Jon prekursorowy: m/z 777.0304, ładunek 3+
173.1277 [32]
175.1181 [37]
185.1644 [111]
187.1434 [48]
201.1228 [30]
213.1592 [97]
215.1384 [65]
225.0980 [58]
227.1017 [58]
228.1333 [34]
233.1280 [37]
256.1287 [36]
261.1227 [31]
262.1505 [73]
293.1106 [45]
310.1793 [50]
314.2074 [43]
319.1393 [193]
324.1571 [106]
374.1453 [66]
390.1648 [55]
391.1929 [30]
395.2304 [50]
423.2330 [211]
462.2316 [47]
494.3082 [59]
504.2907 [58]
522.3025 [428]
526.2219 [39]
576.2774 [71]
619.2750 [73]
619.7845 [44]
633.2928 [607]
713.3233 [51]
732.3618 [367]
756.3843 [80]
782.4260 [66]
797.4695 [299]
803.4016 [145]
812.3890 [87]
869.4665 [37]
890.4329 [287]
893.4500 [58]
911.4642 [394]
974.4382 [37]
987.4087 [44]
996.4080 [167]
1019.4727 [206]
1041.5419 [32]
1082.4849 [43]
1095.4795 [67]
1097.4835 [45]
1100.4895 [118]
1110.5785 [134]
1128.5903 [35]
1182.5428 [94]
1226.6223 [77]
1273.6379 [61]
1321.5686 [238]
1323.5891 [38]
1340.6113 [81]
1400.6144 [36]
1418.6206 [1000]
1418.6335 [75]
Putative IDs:
1. HSVVVPYEPPEVGSDCTTIHY (prob. 99%)
Modified residues: none
Cleavages seen: 10 of 20
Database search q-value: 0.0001
Peptide ends: one end was not made by the enzyme
Identified fragments:
187.1434 internal TI-CO
215.1384 internal TI
225.0980 b2
227.1017 internal EP
233.1280 internal PY-CO
261.1227 internal PY
293.1106 internal YE
310.1793 b6²⁺
319.1393 y2
324.1571 internal EPP
390.1648 internal PYE
423.2330 b4
494.3082 a5
504.2907 b5-H2O
522.3025 b5
782.4260 b7
893.4500 b8-H2O
911.4642 b8
996.4080 y9
1095.4795 y10
1321.5686 y12
1400.6144 y13-H2O
1418.6206 y13

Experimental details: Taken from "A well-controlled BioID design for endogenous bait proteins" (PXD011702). Species sampled: Homo sapiens. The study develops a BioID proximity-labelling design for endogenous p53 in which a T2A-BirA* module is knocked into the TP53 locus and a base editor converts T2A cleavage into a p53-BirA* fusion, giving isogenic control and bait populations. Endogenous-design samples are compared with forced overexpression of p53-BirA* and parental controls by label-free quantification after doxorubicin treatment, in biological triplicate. The sample: strain: HCT116; material: cells; treatment: doxorubicin and biotin; dose: doxorubicin 1 µM; biotin 50 µM; time: 24 h; medium: McCoy's 5A with dialyzed FBS; extract: streptavidin enrichment of biotinylated proteins. Enzymatic digestion was performed using trypsin. MS/MS acquired on Q Exactive. The software merged each recognised isotope cluster into one peak at charge 1.